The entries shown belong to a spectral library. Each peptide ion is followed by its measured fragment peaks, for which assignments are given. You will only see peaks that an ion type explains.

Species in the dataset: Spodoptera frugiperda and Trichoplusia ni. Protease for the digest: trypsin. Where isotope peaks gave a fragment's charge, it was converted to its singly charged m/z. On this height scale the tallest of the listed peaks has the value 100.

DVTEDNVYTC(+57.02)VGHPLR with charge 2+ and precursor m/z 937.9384
110.07 2 imm H
136.08 4 imm Y
175.12 27 y1
186.12 4 int NV-CO
187.11 44 a2
203.10 8 int TE-CO
213.09 5 int TE-H2O
214.12 3 int NV
215.10 29 b2
230.08 6 int DN
231.10 18 int TE
245.08 2 int ED
288.20 2 y2
298.14 14 b3-H2O
316.15 14 b3
328.11 3 int TED-H2O
329.14 7 int DNV
341.11 4 int EDN-H2O
346.12 19 int TED
359.12 5 int EDN
368.23 6 y3-NH3
385.26 57 y3
427.19 6 b4-H2O
445.19 4 b4
460.17 8 int TEDN
522.32 12 y4
542.21 7 b5-H2O
560.22 7 b5
579.34 31 y5
656.25 3 b6-H2O
657.24 5 b6-NH3
674.26 7 b6
678.40 12 y6
756.31 4 b7-NH3
773.33 9 b7
838.43 22 y7
1085.53 9 y9-NH3
1102.54 100 y9
1201.61 19 y10
1298.63 3 y11-NH3
1315.66 18 y11
1430.68 19 y12
1559.73 8 y13
1660.77 6 y14
Conf.: 99%

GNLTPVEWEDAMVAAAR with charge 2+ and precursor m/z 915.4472
155.05 5 b2-NH3
169.13 25 int PV-CO
171.11 7 int VA
172.07 43 b2
175.12 12 y1
187.14 5 int LT-CO
197.13 19 int PV
199.11 7 int TP
215.14 13 int LT
228.13 2 int NL
246.16 3 y2
257.16 8 a3
285.16 24 b3
298.18 4 int TPV
317.19 5 y3
326.17 22 int PVE
368.19 7 b4-H2O
369.18 15 b4-NH3
386.20 13 b4
388.23 10 y4
487.30 5 y5
618.34 5 y6
689.38 29 y7
804.40 19 y8
933.45 22 y9
1119.53 41 y10
1230.56 7 y11-H2O
1248.57 34 y11
1347.64 8 y12
1426.68 3 y13-H2O
1444.69 100 y13
1545.74 5 y14
Conf.: 99%

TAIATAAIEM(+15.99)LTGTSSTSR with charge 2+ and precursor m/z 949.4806
145.10 33 a2
173.09 100 b2
175.12 27 y1
226.12 38 int ATA-H2O
244.13 30 int ATA
268.17 31 b3-H2O
286.18 83 b3
315.17 42 int ATAA
339.20 36 b4-H2O
357.21 43 b4
440.25 31 b5-H2O
450.23 35 y4
461.20 33 int AIEM(+15.99)
511.29 45 b6-H2O
529.30 20 b6
537.26 29 y5
582.32 46 b7-H2O
600.34 27 b7
638.31 22 y6
695.33 74 y7
796.38 75 y8
909.46 39 y9
992.50 38 y10-CH4SO
1056.50 26 y10
1121.54 99 y11-CH4SO
1185.54 52 y11
1234.63 65 y12-CH4SO
1298.63 30 y12
1305.67 72 y13-CH4SO
1369.66 34 y13
1376.70 40 y14-CH4SO
1477.75 31 y15-CH4SO
1548.79 18 y16-CH4SO
Conf.: 99%